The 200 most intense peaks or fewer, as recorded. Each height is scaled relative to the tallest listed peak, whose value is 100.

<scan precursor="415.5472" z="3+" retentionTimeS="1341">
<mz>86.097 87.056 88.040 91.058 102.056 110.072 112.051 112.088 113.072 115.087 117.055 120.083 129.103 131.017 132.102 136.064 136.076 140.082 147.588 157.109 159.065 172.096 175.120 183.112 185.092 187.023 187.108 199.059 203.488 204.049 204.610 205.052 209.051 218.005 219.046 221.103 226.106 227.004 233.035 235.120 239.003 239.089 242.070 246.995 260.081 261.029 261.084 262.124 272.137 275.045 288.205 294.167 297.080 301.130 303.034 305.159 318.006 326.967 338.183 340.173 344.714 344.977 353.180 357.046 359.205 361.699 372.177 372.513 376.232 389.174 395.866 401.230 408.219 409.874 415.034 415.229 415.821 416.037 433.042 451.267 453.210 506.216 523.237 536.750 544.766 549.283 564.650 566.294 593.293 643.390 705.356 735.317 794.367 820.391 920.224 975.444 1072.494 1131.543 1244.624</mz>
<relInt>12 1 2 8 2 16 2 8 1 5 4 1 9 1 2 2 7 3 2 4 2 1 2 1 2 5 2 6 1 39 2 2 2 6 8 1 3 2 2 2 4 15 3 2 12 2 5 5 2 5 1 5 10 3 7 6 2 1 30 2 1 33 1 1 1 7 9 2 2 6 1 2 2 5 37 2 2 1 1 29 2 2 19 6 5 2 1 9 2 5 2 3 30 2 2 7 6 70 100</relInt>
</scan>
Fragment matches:
Imm-L/I: 86.097
Imm-N: 87.056
Imm-D: 88.040
Imm-H: 110.072
Imm-R-NH3: 112.088
y1: 132.102
Imm-Y: 136.076
b2(2+): 147.588
b3(2+): 204.610
b4(2+): 262.124
y2: 288.205
b2: 294.167
b5(2+): 340.173
y5(2+): 361.699
b6-NH3(2+): 389.174
precursor-NH3(3+): 409.874
y3: 451.267
b4-NH3: 506.216
b4: 523.237
y8(2+): 544.766
y4: 566.294
b6: 794.367
y6-NH3: 820.391
precursor: 1244.624
Call: RHNDRDYRL
Certainty: very strong, 99%
Modifications: none
Molecular formula: C51H81N21O16
Mass error: +2.2 ppm
Matched intensity: 38%
Source protein: WW domain-containing adapter protein with coiled-coil (WAC, Q9BTA9)
Residues: 226-234
Organism: Homo sapiens
Neutral mass: 1243.620 Da

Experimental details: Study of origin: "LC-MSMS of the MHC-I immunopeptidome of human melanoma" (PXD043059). Taxon: Homo sapiens. No protease was added before measurement. Spectra from orbitrap.